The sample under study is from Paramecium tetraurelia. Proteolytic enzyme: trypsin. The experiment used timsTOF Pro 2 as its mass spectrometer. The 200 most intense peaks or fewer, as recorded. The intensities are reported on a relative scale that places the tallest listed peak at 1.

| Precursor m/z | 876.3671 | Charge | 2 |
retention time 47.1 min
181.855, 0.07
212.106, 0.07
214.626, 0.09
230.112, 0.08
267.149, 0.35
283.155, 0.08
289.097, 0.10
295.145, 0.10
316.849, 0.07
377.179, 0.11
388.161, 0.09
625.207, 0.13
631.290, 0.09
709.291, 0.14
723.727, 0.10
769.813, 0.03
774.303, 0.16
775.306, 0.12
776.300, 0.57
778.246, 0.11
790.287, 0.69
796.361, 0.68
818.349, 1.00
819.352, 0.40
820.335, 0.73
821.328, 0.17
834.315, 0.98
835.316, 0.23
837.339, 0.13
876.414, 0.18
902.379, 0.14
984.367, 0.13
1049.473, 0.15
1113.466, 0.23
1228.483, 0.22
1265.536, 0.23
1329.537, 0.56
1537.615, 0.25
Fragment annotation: {"709.291": "y6", "837.339": "y7 +Q", "1113.466": "y9 +FE", "1228.483": "y10 +D", "1329.537": "y11 +T", "295.145": "b2 +FF", "820.335": "y7-17", "1265.536": "y11-64", "267.149": "a2", "377.179": "int(FQT)"}
Hits:
* FFQTDFEQNGSM[+15.9949]ER (90%)
Theoretical neutral mass: 1750.7257 Da
Backbone bonds with an ion: 6 of 13